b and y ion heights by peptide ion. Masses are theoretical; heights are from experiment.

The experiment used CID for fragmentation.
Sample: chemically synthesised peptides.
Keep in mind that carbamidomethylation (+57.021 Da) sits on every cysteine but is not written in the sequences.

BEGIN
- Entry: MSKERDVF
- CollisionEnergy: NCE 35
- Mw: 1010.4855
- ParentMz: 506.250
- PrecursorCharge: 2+
423.711; I=1000 = b7(2+)
397.214; I=760 = y6(2+)
440.730; I=680 = y7(2+)
665.325; I=530 = y5
374.176; I=500 = b6(2+)
747.345; I=380 = b6
880.452; I=290 = y7
793.420; I=280 = y6
536.283; I=210 = y4
265.155; I=190 = y2
846.414; I=190 = b7
219.080; I=120 = b2
166.086; I=110 = y1
476.217; I=100 = b4
632.318; I=50 = b5
347.175; I=40 = b3
380.182; I=20 = y3
END

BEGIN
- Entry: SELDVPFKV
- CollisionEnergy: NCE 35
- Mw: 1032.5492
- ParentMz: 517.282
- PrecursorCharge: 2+
490.302; I=1000 = y4
817.482; I=830 = y7
544.261; I=600 = b5
217.082; I=420 = b2
704.398; I=380 = y6
445.193; I=190 = b4
589.371; I=190 = y5
330.166; I=130 = b3
788.383; I=110 = b7
916.477; I=110 = b8
246.181; I=80 = y2
409.245; I=60 = y7(2+)
393.250; I=40 = y3
458.742; I=40 = b8(2+)
641.314; I=20 = b6
245.655; I=10 = y4(2+)
473.766; I=10 = y8(2+)
END

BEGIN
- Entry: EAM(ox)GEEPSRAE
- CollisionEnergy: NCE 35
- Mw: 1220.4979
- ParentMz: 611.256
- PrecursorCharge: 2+
559.283; I=1000 = y5
511.216; I=470 = y9(2+)
537.730; I=460 = b10(2+)
688.326; I=460 = y6
546.735; I=240 = y10(2+)
874.390; I=210 = y8
219.098; I=200 = y2
534.186; I=170 = b5
502.211; I=160 = b9(2+)
348.122; I=130 = b3
201.087; I=100 = b2
375.199; I=100 = y3
663.229; I=80 = b6
1021.425; I=80 = y9
1003.415; I=70 = b9
817.369; I=50 = y7
409.188; I=40 = y7(2+)
462.231; I=40 = y4
1074.452; I=30 = b10
405.144; I=20 = b4
847.314; I=10 = b8
END

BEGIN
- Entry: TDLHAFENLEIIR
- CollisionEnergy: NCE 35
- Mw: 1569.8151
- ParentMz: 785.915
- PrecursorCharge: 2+
1104.605; I=1000 = y9
677.878; I=970 = y11(2+)
1033.568; I=900 = y8
621.336; I=610 = y10(2+)
886.499; I=320 = y7
538.262; I=290 = b5
757.457; I=240 = y6
467.225; I=180 = b4
685.330; I=130 = b6
530.330; I=90 = y4
814.373; I=90 = b7
1170.543; I=90 = b10
401.287; I=80 = y3
643.414; I=80 = y5
1041.500; I=60 = b9
1241.664; I=60 = y10
1283.627; I=60 = b11
1396.711; I=60 = b12
288.203; I=40 = y2
928.416; I=40 = b8
735.391; I=30 = y12(2+)
642.317; I=10 = b11(2+)
END

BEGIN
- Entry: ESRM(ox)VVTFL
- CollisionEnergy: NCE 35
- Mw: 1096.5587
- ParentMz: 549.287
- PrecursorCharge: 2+
483.739; I=1000 = b8(2+)
718.355; I=690 = b6
819.403; I=490 = b7
279.170; I=430 = y2
484.765; I=430 = y8(2+)
380.218; I=310 = y3
410.205; I=160 = b7(2+)
619.287; I=130 = b5
966.471; I=120 = b8
479.286; I=90 = y4
520.218; I=50 = b4
373.183; I=30 = b3
217.082; I=20 = b2
260.613; I=20 = b4(2+)
359.681; I=20 = b6(2+)
441.249; I=20 = y7(2+)
881.491; I=20 = y7
END

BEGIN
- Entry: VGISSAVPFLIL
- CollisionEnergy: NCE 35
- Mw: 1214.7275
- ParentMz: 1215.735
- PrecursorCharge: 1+
602.391; I=1000 = y5
1084.640; I=980 = b11
971.556; I=580 = b10
614.351; I=250 = b7
358.270; I=120 = y3
858.472; I=100 = b9
701.460; I=90 = y6
515.282; I=80 = b6
946.561; I=30 = y9
772.497; I=20 = y7
859.529; I=20 = y8
711.404; I=10 = b8
END

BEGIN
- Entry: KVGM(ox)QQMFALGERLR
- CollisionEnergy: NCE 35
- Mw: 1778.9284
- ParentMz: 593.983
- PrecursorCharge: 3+
573.347; I=1000 = y4
776.890; I=450 = y13(2+)
826.424; I=400 = y14(2+)
575.791; I=90 = b10(2+)
674.861; I=50 = y11(2+)
803.416; I=50 = b14(2+)
610.832; I=30 = y10(2+)
630.368; I=30 = y5
746.874; I=30 = b13(2+)
748.379; I=30 = y12(2+)
961.558; I=30 = y8
222.656; I=20 = y3(2+)
288.203; I=20 = y2
444.304; I=20 = y3
481.283; I=20 = y8(2+)
546.803; I=20 = y9(2+)
688.345; I=20 = b6
175.119; I=10 = y1
228.171; I=10 = b2
372.230; I=10 = y6(2+)
560.286; I=10 = b5
743.452; I=10 = y6
END

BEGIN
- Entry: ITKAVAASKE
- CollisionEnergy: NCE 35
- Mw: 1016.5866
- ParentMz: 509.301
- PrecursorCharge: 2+
402.235; I=1000 = y8(2+)
675.367; I=700 = y7
452.759; I=490 = y9(2+)
604.330; I=400 = y6
742.446; I=390 = b8
803.462; I=390 = y8
434.225; I=290 = y4
655.414; I=290 = b7
435.774; I=280 = b9(2+)
363.187; I=270 = y3
414.271; I=230 = b4
584.377; I=180 = b6
870.541; I=180 = b9
343.234; I=120 = b3
276.155; I=110 = y2
215.139; I=90 = b2
904.510; I=80 = y9
513.340; I=70 = b5
148.060; I=20 = y1
505.262; I=20 = y5
328.211; I=10 = b7(2+)
338.187; I=10 = y7(2+)
END

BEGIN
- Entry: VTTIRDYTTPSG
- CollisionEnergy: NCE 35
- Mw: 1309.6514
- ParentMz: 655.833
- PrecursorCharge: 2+
1051.542; I=1000 = b9
260.124; I=430 = y3
950.494; I=180 = b8
361.172; I=90 = y4
618.317; I=80 = b11(2+)
849.446; I=80 = b7
1110.543; I=40 = y10
555.775; I=30 = y10(2+)
571.356; I=30 = b5
625.283; I=30 = y6
896.411; I=30 = y8
462.219; I=20 = y5
574.801; I=20 = b10(2+)
740.310; I=20 = y7
526.275; I=10 = b9(2+)
686.383; I=10 = b6
1009.495; I=10 = y9
END

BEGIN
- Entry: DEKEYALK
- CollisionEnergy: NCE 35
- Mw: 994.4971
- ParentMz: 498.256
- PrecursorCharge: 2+
440.742; I=1000 = y7(2+)
376.221; I=293 = y6(2+)
623.340; I=293 = y5
751.435; I=253 = y6
849.399; I=147 = b7
736.315; I=67 = b6
245.077; I=53 = b2
260.197; I=53 = y2
331.234; I=53 = y3
147.113; I=27 = y1
494.297; I=27 = y4
373.172; I=13 = b3
665.278; I=13 = b5
END

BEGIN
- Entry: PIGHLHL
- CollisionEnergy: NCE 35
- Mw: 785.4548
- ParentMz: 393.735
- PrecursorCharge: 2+
576.325; I=1000 = y5
328.187; I=930 = b6(2+)
211.144; I=240 = b2
269.161; I=140 = y2
382.245; I=140 = y3
689.409; I=140 = y6
655.367; I=130 = b6
518.309; I=120 = b5
132.102; I=70 = y1
519.304; I=70 = y4
345.208; I=60 = y6(2+)
268.166; I=50 = b3
405.224; I=40 = b4
288.666; I=30 = y5(2+)
END